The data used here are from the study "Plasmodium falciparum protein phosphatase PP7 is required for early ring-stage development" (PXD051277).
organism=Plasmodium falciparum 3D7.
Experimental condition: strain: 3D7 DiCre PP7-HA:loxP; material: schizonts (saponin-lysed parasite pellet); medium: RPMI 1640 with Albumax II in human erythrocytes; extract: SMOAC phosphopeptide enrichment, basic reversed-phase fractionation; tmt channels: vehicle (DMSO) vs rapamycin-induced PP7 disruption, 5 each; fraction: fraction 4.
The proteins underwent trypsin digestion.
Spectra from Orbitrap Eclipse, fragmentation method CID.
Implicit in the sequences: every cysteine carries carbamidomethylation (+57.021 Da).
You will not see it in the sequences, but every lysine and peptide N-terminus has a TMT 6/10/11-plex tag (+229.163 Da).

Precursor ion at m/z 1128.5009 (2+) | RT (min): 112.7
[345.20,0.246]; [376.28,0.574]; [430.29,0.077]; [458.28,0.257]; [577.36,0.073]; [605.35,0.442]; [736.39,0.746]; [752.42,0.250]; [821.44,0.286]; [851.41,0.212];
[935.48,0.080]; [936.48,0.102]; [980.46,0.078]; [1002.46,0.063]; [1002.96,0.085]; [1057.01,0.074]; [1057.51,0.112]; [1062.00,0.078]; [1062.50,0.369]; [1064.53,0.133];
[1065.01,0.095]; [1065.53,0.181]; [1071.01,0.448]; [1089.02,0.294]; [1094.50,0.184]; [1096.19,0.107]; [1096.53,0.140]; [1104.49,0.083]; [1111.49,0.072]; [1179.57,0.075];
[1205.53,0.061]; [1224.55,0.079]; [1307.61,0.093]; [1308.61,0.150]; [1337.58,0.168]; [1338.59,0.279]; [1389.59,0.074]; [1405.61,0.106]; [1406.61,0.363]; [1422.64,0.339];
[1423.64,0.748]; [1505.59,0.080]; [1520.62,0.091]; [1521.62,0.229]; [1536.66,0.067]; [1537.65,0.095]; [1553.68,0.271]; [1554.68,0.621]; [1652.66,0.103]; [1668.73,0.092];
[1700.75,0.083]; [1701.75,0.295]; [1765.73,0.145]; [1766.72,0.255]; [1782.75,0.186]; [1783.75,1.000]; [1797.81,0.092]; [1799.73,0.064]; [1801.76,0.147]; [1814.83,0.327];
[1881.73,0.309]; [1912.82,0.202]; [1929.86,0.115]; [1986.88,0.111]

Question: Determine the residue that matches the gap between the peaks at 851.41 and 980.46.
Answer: For a gap of 129.05, the match is glutamate (E), with residue mass 129.04.

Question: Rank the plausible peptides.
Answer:
- DLFFS(+79.97)NENEDMNDK, probability 0.99

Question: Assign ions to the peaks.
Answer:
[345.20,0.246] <b1>; [376.28,0.574] <y1>; [430.29,0.077] <a2>; [458.28,0.257] <b2>; [577.36,0.073] <a3>; [605.35,0.442] <b3>; [736.39,0.746] <y4>; [752.42,0.250] <b4>; [821.44,0.286] <b5-H3PO4>; [851.41,0.212] <y5>;
[935.48,0.080] <b6-H3PO4>; [936.48,0.102] <?>; [980.46,0.078] <y6>; [1002.46,0.063] <?>; [1002.96,0.085] <?>; [1057.01,0.074] <?>; [1057.51,0.112] <?>; [1062.00,0.078] <?>; [1062.50,0.369] <?>; [1064.53,0.133] <b7-H3PO4>;
[1065.01,0.095] <?>; [1065.53,0.181] <?>; [1071.01,0.448] <?>; [1089.02,0.294] <?>; [1094.50,0.184] <y7>; [1096.19,0.107] <?>; [1096.53,0.140] <?>; [1104.49,0.083] <?>; [1111.49,0.072] <?>; [1179.57,0.075] <?>;
[1205.53,0.061] <y8-H2O>; [1224.55,0.079] <?>; [1307.61,0.093] <b9-H3PO4>; [1308.61,0.150] <?>; [1337.58,0.168] <y9>; [1338.59,0.279] <?>; [1389.59,0.074] <?>; [1405.61,0.106] <?>; [1406.61,0.363] <y10-H3PO4>; [1422.64,0.339] <b10-H3PO4>;
[1423.64,0.748] <?>; [1505.59,0.080] <?>; [1520.62,0.091] <b10>; [1521.62,0.229] <?>; [1536.66,0.067] <?>; [1537.65,0.095] <?>; [1553.68,0.271] <b11-H3PO4>; [1554.68,0.621] <?>; [1652.66,0.103] <?>; [1668.73,0.092] <?>;
[1700.75,0.083] <y12-H3PO4>; [1701.75,0.295] <?>; [1765.73,0.145] <?>; [1766.72,0.255] <?>; [1782.75,0.186] <b13-H3PO4>; [1783.75,1.000] <?>; [1797.81,0.092] <?>; [1799.73,0.064] <?>; [1801.76,0.147] <?>; [1814.83,0.327] <?>;
[1881.73,0.309] <?>; [1912.82,0.202] <?>; [1929.86,0.115] <?>; [1986.88,0.111] <?>

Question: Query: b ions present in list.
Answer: b1, b2, b3, b4 and b10.

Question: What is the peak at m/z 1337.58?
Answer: The peak at m/z 1337.58 is y9: the last 9 residues (NENEDMNDK), charge 1+.

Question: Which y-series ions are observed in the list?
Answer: y1, y4, y5, y6, y7 and y9.